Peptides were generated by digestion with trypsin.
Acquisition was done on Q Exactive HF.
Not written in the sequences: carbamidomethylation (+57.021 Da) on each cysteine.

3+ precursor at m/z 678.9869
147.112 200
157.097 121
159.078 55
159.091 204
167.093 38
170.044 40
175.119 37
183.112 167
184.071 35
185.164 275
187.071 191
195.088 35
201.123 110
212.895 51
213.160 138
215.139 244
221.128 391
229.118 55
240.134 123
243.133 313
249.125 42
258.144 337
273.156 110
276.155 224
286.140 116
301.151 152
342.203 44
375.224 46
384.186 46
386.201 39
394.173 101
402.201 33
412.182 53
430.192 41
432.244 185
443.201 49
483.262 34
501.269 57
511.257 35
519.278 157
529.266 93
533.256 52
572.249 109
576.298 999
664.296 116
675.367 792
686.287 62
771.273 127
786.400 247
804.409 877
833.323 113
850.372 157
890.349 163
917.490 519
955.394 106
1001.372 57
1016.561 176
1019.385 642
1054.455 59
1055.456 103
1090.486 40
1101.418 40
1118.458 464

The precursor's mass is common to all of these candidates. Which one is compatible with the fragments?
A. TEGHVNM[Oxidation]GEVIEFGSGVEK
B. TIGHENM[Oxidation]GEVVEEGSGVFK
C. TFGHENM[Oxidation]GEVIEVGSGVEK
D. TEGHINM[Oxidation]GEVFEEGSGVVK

C, peptide TFGHENM[Oxidation]GEVIEVGSGVEK. Matching the b and y ions to the spectrum gives 6 for A, 2 for B, 18 for C and 3 for D.

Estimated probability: 99%
Labelled peaks: 147.112 (y1) | 276.155 (y2) | 375.224 (y3) | 432.244 (y4) | 519.278 (y5) | 576.298 (y6) | 675.367 (y7) | 804.409 (y8) | 917.490 (y9) | 1016.561 (y10) | 249.125 (b2) | 443.201 (b4) | 572.249 (b5) | 686.287 (b6) | 833.323 (b7) | 890.349 (b8) | 1019.385 (b9) | 1118.458 (b10) | 258.144 (y2-H2O) | 501.269 (y5-H2O) | 786.400 (y8-H2O) | 955.394 (b9-CH4SO) | 1001.372 (b9-H2O) | 1054.455 (b10-CH4SO) | 1101.418 (b10-NH3) | 221.128 (a2) | 157.097 (int VG) | 159.078 (int GE-CO) | 167.093 (int GH-CO) | 185.164 (int VI-CO) | 187.071 (int GE) | 195.088 (int GH) | 201.123 (int EV-CO) | 213.160 (int VI) | 215.139 (int IE-CO) | 229.118 (int EV) | 243.133 (int IE) | 286.140 (int GEV) | 301.151 (int VGSG) | 342.203 (int EVI)